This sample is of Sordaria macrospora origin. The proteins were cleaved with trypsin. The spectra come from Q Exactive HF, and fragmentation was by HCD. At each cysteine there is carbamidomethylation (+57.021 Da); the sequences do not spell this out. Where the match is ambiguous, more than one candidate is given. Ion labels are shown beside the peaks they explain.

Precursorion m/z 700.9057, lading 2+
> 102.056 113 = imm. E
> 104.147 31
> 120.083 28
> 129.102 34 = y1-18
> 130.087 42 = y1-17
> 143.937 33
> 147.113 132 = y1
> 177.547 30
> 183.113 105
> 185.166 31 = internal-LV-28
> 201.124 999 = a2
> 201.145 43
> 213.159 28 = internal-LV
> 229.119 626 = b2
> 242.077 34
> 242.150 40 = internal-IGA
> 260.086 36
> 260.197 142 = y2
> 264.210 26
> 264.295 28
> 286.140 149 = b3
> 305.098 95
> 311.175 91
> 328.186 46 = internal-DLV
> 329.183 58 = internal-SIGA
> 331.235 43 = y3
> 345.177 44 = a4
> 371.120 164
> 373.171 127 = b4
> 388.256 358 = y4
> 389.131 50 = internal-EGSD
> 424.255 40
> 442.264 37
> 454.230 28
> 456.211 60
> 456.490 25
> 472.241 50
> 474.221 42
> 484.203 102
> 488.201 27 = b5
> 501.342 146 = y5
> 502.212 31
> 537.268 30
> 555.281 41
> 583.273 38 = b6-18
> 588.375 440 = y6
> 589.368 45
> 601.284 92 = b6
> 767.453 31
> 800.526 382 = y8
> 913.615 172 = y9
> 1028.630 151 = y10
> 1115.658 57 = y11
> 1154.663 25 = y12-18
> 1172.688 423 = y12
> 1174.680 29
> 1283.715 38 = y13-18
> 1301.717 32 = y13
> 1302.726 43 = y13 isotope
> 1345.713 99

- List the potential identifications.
  VEGSDLVLSIGAIK
Reliability: 0.99

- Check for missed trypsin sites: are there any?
  No, none.

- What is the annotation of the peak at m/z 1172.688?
  Assignment for m/z 1172.688: y12, i.e. the last 12 residues (GSDLVLSIGAIK), charge 1+.

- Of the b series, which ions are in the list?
  b2, b3, b4, b5 and b6.